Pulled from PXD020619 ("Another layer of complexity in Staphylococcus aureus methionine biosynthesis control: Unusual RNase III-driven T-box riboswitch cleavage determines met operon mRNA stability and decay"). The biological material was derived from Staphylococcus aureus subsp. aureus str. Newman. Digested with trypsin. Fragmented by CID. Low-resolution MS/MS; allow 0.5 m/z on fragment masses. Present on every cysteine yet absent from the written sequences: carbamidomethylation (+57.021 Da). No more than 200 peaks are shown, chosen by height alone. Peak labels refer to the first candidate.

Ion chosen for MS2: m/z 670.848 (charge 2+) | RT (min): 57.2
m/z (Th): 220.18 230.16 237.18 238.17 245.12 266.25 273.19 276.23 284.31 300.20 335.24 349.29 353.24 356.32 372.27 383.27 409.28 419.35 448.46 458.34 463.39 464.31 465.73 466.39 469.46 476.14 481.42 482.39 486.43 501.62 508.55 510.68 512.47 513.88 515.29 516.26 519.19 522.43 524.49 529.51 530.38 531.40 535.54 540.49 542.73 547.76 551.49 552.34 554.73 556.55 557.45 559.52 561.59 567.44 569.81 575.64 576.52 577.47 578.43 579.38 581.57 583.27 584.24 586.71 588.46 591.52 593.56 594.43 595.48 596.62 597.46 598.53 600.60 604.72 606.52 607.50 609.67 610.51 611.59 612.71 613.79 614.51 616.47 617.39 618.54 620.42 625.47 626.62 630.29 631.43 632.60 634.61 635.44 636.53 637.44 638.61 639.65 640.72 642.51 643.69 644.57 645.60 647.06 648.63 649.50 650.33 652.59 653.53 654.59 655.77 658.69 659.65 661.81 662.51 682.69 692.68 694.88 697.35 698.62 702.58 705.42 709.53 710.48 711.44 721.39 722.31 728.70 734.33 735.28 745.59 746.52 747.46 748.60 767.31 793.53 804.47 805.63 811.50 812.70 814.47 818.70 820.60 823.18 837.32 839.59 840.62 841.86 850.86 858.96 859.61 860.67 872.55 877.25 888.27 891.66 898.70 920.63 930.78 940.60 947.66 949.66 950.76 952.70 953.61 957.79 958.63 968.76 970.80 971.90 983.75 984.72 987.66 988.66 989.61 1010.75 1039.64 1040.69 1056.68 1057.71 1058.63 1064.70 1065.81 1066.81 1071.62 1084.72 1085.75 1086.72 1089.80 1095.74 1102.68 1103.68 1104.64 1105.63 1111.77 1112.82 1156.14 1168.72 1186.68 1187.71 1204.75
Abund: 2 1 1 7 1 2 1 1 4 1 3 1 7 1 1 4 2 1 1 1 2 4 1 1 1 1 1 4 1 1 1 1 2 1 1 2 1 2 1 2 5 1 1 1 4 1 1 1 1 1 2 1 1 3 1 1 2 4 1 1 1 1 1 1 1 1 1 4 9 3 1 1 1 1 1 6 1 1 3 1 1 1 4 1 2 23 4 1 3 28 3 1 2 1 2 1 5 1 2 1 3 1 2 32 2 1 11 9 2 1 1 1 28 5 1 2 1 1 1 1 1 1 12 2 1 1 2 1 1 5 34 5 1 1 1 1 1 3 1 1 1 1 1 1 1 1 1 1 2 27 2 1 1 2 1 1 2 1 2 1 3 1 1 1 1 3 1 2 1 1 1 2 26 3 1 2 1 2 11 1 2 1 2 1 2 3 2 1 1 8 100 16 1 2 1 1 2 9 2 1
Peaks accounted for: 238.17 is b2 | 266.25 is y2-H2O | 284.31 is y2 | 335.24 is b3-H2O | 353.24 is b3 | 383.27 is y3 | 464.31 is b4-H2O | 482.39 is b4 | 530.38 is y4 | 531.40 is y4 isotope | 567.44 is a5 | 577.47 is b5-H2O | 595.48 is b5 | 596.62 is b5 isotope | 620.42 is y10++ | 631.43 is y5 | 632.60 is y5 isotope | 661.81 is p-H2O++ | 710.48 is b6 | 711.44 is b6 isotope | 746.52 is y6 | 747.46 is y6 isotope | 811.50 is b7 | 812.70 is b7 isotope | 859.61 is y7 | 860.67 is y7 isotope | 958.63 is b8 | 988.66 is y8 | 989.61 is y8 isotope | 1057.71 is b9 | 1058.63 is b9 isotope | 1103.68 is y9 | 1104.64 is y9 isotope | 1186.68 is b10 | 1187.71 is b10 isotope
Best hit: TK[Label:13C(6)15N(2)]DEIDTFVEK[Label:13C(6)15N(2)]
Assignment confidence: 99%
PTMs: a heavy SILAC label on K2 and a heavy SILAC label on K11 | Elemental formula: C46[13C]12H93N9[15N]4O22 | Share of listed intensity explained: 58% | Protein's organism: Staphylococcus aureus | Neutral mass: 1339.681 Da